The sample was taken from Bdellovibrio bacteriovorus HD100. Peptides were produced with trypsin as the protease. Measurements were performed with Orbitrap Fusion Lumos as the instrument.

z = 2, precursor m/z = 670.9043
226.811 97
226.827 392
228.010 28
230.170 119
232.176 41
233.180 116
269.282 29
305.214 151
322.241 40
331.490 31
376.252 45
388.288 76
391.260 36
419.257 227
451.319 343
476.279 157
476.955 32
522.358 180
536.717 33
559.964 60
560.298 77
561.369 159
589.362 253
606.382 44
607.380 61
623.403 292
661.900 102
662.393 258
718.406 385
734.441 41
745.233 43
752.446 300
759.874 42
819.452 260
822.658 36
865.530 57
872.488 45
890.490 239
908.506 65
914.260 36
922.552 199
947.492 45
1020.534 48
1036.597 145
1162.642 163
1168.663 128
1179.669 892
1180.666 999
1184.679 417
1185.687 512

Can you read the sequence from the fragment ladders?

With a charge of 2+, the precursor at m/z 670.9043 amounts to 1339.794 Da as a neutral molecule.

y-ion ladder, read starting at the C-terminus, from H2O plus a proton (19.018):
y1 451.319: +432.301 = K(+304.21)
y2 522.358: +71.039 = A
y3 623.403: +101.045 = T
y4 752.446: +129.043 = E
y5 865.530: +113.084 = L/I
y6 922.552: +57.022 = G
Delta (MH+ - last y): 418.25 = N with the terminal +304.21

We read the b series from the N-terminus, starting from a proton (1.007):
b1 419.257: +418.250 = N with the terminal +304.21
b2 476.279: +57.022 = G
b3 589.362: +113.083 = L/I
b4 718.406: +129.044 = E
b5 819.452: +101.046 = T
b6 890.490: +71.038 = A
Whole peptide (MH+, less water) minus the last b ion: 432.30 = K(+304.21)

The peptide [+304.2071]-NGIETAK[+304.2071] is the match, with a theoretical mass of 1339.796 Da. The steps do not tell L from I, so the letters chosen there are not shown by the ladders.

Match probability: 99%
Fragment matches:
718.406,b(4)
451.319,y(1)
752.446,y(4)
623.403,y(3)
819.452,b(5)
662.393,p-NH3^2
589.362,b(3)
890.490,b(6)
419.257,b(1)
922.552,y(6)
522.358,y(2)
561.369,a(3)
476.279,b(2)
305.214,tag ion
661.900,p-H2O^2
865.530,y(5)
606.382,y(3)-NH3
734.441,y(4)-H2O
391.260,a(1)